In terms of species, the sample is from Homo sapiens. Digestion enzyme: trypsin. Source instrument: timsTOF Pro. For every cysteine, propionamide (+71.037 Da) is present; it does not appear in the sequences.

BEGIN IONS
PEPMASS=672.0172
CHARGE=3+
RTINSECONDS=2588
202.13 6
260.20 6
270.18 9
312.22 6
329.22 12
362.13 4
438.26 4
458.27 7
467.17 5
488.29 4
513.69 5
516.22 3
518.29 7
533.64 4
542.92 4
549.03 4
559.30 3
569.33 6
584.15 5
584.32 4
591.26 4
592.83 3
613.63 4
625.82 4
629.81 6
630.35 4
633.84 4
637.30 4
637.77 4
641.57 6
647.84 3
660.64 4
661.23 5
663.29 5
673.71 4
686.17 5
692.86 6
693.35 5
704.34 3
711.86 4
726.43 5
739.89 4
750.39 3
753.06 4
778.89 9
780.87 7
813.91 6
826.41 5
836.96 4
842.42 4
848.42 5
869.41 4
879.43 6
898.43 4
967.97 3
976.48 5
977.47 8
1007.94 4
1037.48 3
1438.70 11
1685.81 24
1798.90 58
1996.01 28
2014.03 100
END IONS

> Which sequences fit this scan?
SKLETAIASHQQAMEELK
Probability correct: 0.99
Alternatives: -

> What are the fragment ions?
y2 260.20
b3 329.22
b4 458.27
y4 518.29
b5 559.30
b6 630.35
b12++ 647.84
y14++ 778.89
y7 848.42
b16-NH3++ 869.41
y8 976.48
y13-NH3 1438.70
y15 1685.81
y16 1798.90
precursor 2014.03

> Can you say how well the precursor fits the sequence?
The expected m/z is 672.0140, making the error +4.8 ppm.